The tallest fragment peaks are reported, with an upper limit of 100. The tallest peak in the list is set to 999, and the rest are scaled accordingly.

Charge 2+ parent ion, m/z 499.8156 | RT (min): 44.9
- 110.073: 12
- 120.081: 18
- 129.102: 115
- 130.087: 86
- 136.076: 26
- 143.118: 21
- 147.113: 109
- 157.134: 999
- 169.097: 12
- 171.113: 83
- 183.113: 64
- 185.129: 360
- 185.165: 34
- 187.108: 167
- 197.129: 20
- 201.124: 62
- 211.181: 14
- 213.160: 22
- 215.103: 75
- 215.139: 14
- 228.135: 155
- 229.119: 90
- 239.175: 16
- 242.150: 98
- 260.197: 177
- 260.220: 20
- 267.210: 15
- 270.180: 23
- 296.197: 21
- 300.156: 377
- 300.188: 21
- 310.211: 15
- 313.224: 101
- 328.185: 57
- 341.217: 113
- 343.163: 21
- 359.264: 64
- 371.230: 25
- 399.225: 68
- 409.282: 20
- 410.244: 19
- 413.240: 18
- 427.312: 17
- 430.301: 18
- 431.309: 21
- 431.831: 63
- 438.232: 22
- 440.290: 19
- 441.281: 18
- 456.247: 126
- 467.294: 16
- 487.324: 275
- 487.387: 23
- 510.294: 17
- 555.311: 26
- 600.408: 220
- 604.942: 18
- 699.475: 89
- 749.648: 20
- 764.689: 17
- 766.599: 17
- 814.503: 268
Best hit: ALDVLGAVLK (0.99)
Theoretical neutral mass: 997.6172 Da
Share of listed intensity explained: 82%
Bond coverage: 8 of 9
Source protein: Small ribosomal subunit protein mS27 (MRPS27, Q92552)
Organism: Homo sapiens
Neutral mass: 997.617 Da
Order not shown by the fragments: A1-L2
Fragment annotation:
mz,ion
147.113,y1
260.197,y2
359.264,y3
430.301,y4
487.324,y5
600.408,y6
699.475,y7
814.503,y8
185.129,b2
300.156,b3
399.225,b4
129.102,y1-H2O
130.087,y1-NH3
157.134,a2
371.230,a4
143.118,LG-CO internal
171.113,LG internal
185.165,VL-CO internal
187.108,DV-CO internal
201.124,LD-CO internal
213.160,VL internal
215.103,DV internal
228.135,GAV internal
229.119,LD internal
242.150,LGA internal
270.180,VLG internal
328.185,LDV internal
341.217,VLGA internal

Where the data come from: The biological material was derived from Homo sapiens. Spectra were acquired by HCD fragmentation.